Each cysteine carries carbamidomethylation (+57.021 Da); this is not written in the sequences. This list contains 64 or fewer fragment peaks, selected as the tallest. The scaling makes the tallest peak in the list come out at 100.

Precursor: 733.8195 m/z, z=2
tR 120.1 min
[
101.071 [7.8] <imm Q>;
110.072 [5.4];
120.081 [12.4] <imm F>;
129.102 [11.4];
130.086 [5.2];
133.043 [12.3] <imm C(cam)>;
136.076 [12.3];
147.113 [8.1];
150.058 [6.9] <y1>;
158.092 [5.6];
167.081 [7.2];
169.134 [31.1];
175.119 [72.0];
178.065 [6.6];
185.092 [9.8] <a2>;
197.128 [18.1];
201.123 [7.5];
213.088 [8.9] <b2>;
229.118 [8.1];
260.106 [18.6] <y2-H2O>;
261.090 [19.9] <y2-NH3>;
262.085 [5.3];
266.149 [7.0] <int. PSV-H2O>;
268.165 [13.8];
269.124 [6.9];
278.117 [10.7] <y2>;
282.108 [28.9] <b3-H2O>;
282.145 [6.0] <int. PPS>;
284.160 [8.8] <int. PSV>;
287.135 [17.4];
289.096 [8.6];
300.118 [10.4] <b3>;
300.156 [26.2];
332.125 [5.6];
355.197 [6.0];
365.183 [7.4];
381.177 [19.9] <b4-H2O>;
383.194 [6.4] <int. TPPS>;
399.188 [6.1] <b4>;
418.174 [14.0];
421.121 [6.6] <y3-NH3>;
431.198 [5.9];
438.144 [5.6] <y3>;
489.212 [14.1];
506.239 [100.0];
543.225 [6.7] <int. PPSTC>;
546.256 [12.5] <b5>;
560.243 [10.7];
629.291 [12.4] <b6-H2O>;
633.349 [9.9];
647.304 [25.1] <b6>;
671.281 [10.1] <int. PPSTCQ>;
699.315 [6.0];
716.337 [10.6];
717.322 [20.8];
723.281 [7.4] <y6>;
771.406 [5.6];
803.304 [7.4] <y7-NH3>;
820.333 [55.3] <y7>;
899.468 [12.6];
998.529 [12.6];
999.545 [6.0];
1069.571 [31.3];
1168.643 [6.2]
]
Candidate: DPSVFTPPSTCQM (prob. 99%)
Modifications: only the fixed ones | Elemental formula: C62H95N15O22S2 | Share of listed intensity explained: 38% | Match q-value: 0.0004 | Source protein: Mammalian ependymin-related protein 1 (EPDR1, Q9UM22) | Residues: 200-212 | Species: Homo sapiens | Precursor neutral mass: 1465.624 Da | Peptide ends: one end was not made by the enzyme | Stretches of unproven order: D1-P2, P8-T10

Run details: The sample was prepared from Homo sapiens. The enzyme used for digestion was trypsin. Note that the data were acquired on Q Exactive HF with HCD fragmentation.